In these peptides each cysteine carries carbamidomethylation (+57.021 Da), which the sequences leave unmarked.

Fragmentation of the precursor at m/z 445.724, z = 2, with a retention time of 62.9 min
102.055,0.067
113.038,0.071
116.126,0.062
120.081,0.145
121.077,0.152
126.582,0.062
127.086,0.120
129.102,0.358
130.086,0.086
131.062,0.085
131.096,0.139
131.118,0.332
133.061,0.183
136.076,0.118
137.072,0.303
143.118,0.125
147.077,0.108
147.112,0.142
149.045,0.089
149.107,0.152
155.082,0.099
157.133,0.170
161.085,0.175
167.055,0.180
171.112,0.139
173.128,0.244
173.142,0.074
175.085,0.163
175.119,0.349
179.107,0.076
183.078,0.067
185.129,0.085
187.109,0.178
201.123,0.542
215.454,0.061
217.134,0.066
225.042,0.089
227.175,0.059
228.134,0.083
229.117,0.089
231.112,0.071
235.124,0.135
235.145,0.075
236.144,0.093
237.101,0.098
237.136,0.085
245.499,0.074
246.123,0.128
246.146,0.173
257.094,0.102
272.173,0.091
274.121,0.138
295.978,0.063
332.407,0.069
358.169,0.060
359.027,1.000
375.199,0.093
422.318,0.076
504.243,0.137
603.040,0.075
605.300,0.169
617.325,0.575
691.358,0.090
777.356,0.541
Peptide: ICLEAER (confidence 98%)
Mods: only the fixed ones
Calculated monoisotopic mass: 889.4328 Da
Share of listed intensity explained: 19%
From protein: UspA domain-containing protein (LOC112278649, A0A2K1L0G9)
Species: Physcomitrium patens
Neutral mass: 889.433 Da
Residues whose order the peaks leave open: A5-E6
Assigned peaks:
ion	m/z
y5	617.325
y6	777.356
y1	175.119
b2	274.121
y4	504.243
y3	375.199
E immonium	102.055
y3-NH3	358.169

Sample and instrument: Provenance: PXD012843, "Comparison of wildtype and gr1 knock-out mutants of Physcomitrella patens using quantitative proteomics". Derived from Physcomitrium patens. Recorded for this sample: material: protonema; treatment: high light; time: 1 h; mixed genotypes: wild type background (plastid roGFP2 sensor line) and gr1 knockout. Digestion enzyme: trypsin. Acquisition details: instrument Q Exactive, fragmentation HCD.